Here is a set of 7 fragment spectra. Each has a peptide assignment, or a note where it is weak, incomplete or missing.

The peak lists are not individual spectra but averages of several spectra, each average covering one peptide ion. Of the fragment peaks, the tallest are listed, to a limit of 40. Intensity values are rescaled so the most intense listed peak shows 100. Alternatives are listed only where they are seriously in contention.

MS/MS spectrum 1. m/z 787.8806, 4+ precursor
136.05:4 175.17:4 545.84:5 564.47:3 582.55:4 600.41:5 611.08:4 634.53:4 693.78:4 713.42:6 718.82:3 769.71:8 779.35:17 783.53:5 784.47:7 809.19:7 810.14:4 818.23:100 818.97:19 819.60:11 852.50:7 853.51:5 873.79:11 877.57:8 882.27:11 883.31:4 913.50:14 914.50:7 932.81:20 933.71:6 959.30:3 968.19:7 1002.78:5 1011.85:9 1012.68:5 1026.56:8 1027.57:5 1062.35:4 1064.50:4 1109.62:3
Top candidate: ADFEHLAELTSATQPTSERPDFVGC(cam)LTR, 99%
Modified residues: carbamidomethylation on C25; Formula: C135H210N38O47S; Cleavages seen: 15 of 27
Identified fragments: y1 (175.17), b10^2 (564.47), b5 (600.41), y10^2 (611.08), b6 (713.42), y13^2 (769.71), b7 (784.47), y14^2 (818.23), y7 (852.50), y7+i (853.51), y15-17^2 (873.79), y15^2 (882.27), b8 (913.50), b8+i (914.50), y16^2 (932.81), y17^2 (968.19), y18^2 (1011.85), b9 (1026.56), b9+i (1027.57), y19^2 (1062.35), y9 (1064.50)

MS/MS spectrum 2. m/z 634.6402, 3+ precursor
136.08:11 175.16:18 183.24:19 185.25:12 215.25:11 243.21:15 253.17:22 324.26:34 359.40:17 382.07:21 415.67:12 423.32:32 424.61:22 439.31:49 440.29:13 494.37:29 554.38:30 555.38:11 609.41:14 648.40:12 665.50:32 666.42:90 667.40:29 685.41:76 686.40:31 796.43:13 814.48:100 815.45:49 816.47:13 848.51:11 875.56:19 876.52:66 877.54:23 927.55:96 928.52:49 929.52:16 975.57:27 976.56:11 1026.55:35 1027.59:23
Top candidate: DHAVAN(deam)GPIVLEMDTYR, 99%
Modified residues: deamidation on N6; Formula: C82H128N22O28S; Cleavages seen: 13 of 16
Identified fragments: imm(Y) (136.08), y1 (175.16), b2 (253.17), b3 (324.26), b4 (423.32), y3 (439.31), y3+i (440.29), b5 (494.37), y4 (554.38), y4+i (555.38), b6 (609.41), b7-18 (648.40), b7 (666.42), y5 (685.41), y5+i (686.40), y6-18 (796.43), y6 (814.48), y6+i (815.45), b9 (876.52), b9+i (877.54), y7 (927.55), y7+i (928.52), b10 (975.57), b10+i (976.56), y8 (1026.55), y8+i (1027.59)

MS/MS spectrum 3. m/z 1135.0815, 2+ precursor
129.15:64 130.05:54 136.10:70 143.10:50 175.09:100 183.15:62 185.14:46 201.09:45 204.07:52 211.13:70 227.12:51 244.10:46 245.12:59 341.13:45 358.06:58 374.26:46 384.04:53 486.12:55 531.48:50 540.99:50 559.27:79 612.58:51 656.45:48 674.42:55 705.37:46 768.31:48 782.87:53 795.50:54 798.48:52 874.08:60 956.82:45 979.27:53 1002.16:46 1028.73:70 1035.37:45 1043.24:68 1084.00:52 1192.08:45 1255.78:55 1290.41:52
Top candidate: EVEDLEAGGIQ(deam)VIQIDEAALR, 85% / another sequence or form, 15%
Modified residues: deamidation on Q11; Formula: C97H161N25O37; Cleavages seen: 5 of 20
Identified fragments: y1 (175.09), a2 (201.09), b2-18 (211.13), y3-18 (341.13), b3 (358.06), y5 (559.27), y6 (674.42), b7-18 (768.31), y18^2 (956.82), y9 (1028.73)

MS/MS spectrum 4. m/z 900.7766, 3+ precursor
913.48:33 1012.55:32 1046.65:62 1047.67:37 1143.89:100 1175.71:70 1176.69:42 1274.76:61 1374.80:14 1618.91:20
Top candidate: DIWPSNQEIDEVVESSVQTHLFK, 60% / another sequence or form, 40%
Identified fragments: y9 (1046.65), y9+i (1047.67), y20^2 (1143.89), y10 (1175.71), y10+i (1176.69), y11 (1274.76)

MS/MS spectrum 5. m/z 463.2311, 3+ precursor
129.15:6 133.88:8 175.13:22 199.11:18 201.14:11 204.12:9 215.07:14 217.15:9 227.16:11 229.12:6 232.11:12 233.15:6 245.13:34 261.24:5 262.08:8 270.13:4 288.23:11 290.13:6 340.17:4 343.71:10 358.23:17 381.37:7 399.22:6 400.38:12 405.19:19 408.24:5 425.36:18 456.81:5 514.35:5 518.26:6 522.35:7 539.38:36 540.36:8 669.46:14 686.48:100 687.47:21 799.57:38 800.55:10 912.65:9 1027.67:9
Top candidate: AC(cam)EDLIFNHLR, 99%
Modified residues: carbamidomethylation on C2; Formula: C60H94N18O18S; Cleavages seen: 9 of 10
Identified fragments: y1 (175.13), a2 (204.12), b2 (232.11), y2 (288.23), y6^2 (400.38), y3-17 (408.24), y3 (425.36), y7^2 (456.81), y8^2 (514.35), y4-17 (522.35), y4 (539.38), y4+i (540.36), y5-17 (669.46), y5 (686.48), y5+i (687.47), y6 (799.57), y6+i (800.55), y7 (912.65), y8 (1027.67)

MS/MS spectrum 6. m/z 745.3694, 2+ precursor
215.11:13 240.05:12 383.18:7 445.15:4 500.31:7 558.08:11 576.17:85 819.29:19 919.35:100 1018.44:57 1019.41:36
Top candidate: EGATLVTGGKPC(cam)GDK, 60% / another sequence or form, 40%
Identified fragments: b3-18 (240.05), y5-18 (558.08), y5 (576.17), y9 (919.35), y10 (1018.44), y10+i (1019.41)

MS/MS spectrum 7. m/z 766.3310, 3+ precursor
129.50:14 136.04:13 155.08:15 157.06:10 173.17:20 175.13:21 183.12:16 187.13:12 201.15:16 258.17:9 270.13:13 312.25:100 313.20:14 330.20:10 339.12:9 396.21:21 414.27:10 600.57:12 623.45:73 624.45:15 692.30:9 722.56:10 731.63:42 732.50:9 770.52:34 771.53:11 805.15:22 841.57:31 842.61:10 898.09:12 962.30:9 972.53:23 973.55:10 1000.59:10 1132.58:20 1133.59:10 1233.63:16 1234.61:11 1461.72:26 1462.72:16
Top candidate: EASSGAGEFPMTC(cam)MAFPVDHR, 99%
Modified residues: carbamidomethylation on C13; Formula: C97H145N27O32S3; Cleavages seen: 13 of 20
Identified fragments: a2 (173.17), y1 (175.13), b2-18 (183.12), b2 (201.15), b3-18 (270.13), y2 (312.25), b5-18 (414.27), y5 (623.45), y5+i (624.45), y12-18^2 (722.56), y12^2 (731.63), y6 (770.52), y6+i (771.53), y13^2 (805.15), y7 (841.57), y7+i (842.61), y15^2 (898.09), y17^2 (962.30), y8 (972.53), y8+i (973.55), y9 (1132.58), y9+i (1133.59), y10 (1233.63), y10+i (1234.61), y12 (1461.72), y12+i (1462.72)

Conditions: organism=Zea mays. Fragmentation type: HCD. Fragment tolerance: 0.5 m/z.